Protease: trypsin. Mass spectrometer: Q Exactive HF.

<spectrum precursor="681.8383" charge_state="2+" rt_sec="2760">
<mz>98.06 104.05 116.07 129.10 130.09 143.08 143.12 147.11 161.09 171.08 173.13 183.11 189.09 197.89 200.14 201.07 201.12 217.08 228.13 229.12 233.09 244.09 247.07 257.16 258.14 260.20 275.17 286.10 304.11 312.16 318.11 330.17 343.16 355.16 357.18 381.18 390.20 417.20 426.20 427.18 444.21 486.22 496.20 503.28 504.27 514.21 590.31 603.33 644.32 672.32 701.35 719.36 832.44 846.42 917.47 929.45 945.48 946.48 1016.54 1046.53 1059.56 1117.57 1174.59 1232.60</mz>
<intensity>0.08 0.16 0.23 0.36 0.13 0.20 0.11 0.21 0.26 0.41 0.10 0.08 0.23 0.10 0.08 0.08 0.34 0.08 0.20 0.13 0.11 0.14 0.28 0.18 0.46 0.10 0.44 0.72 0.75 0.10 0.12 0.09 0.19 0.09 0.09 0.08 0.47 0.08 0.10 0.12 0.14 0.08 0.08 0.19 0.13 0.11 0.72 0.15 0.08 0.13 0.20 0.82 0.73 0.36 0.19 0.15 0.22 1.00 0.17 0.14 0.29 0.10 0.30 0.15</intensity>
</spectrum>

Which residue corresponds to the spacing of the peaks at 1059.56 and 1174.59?
The two peaks differ by 115.03; this matches aspartate (D), residue mass 115.03.

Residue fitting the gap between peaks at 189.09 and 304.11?
That is a gap of 115.02, so it matches aspartate (D) (residue mass 115.03).

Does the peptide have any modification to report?
Negative.

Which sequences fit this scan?
STDLNLESIDQK (secure, 99%)

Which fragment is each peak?
129.10  y1-H2O
130.09  y1-NH3
147.11  y1
161.09  a2
171.08  b2-H2O
173.13  int SI-CO
183.11  int SI-H2O
189.09  b2
200.14  int LN-CO
201.12  int SI
217.08  int TD
228.13  int LN
229.12  int DL
244.09  int DQ
257.16  y2-H2O
258.14  y2-NH3
275.17  y2
286.10  b3-H2O
304.11  b3
312.16  int TDL-H2O
330.17  int TDL
343.16  int DLN
357.18  int NLE
390.20  y3
417.20  b4
444.21  int TDLN
503.28  y4
514.21  b5-NH3
590.31  y5
644.32  b6
701.35  y6-H2O
719.36  y6
832.44  y7
929.45  y8-NH3
946.48  y8
1059.56  y9
1174.59  y10

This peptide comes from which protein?
Acetyltransferase component of pyruvate dehydrogenase complex (A0A5K4EZ50), residues 234 to 245 (not unique: other genes encoding it, 1).